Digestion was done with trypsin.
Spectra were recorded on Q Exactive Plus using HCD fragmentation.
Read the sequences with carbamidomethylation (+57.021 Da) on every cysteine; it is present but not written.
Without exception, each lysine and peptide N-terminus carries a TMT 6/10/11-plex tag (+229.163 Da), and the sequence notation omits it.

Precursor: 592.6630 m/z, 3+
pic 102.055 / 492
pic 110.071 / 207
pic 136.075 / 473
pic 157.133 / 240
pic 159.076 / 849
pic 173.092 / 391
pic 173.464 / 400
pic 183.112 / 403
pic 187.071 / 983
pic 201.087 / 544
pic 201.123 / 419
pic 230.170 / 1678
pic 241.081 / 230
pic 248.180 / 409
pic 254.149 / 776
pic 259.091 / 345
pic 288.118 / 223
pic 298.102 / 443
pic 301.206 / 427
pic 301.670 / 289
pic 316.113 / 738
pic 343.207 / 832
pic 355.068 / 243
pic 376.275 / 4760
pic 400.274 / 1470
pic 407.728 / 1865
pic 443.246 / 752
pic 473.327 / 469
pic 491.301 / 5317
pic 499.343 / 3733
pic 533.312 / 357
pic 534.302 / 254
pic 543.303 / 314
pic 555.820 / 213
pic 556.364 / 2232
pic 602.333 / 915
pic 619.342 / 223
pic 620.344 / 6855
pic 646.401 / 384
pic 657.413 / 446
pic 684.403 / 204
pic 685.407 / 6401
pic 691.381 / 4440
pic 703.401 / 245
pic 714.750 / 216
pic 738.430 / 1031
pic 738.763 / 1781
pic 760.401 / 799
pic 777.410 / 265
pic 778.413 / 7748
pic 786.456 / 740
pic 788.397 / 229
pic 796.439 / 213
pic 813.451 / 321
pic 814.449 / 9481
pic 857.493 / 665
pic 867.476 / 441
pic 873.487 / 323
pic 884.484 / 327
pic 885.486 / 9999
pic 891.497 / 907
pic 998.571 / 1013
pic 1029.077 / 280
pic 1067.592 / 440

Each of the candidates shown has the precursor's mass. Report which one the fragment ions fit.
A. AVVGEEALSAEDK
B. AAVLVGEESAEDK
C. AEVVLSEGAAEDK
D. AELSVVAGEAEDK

A
The matched b and y ions number 14 for A, 7 for B, 5 for C and 5 for D.

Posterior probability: 99%
Peak annotations:
102.06	immonium E
159.08	internal-SA
173.09	internal-EA-CO
183.11	internal-LS-H2O
187.07	internal-GE
201.09	internal-EA
201.12	internal-LS
230.17	intact tag
241.08	internal-EE-H2O
259.09	internal-EE
288.12	internal-SAE
298.10	internal-GEE-H2O
301.21	b(1)
301.67	y(3)-H2O²⁺
316.11	internal-GEE
376.28	y(1)
400.27	b(2)
491.30	y(2)
499.34	b(3)
556.36	b(4)
602.33	y(3)-H2O
620.34	y(3)
657.41	a(5)
685.41	b(5)
691.38	y(4)
760.40	y(5)-H2O
778.41	y(5)
786.46	a(6)
796.44	b(6)-H2O
814.45	b(6)
857.49	a(7)
867.48	b(7)-H2O
873.49	y(6)-H2O
885.49	b(7)
891.50	y(6)
998.57	b(8)
1067.59	b(9)-H2O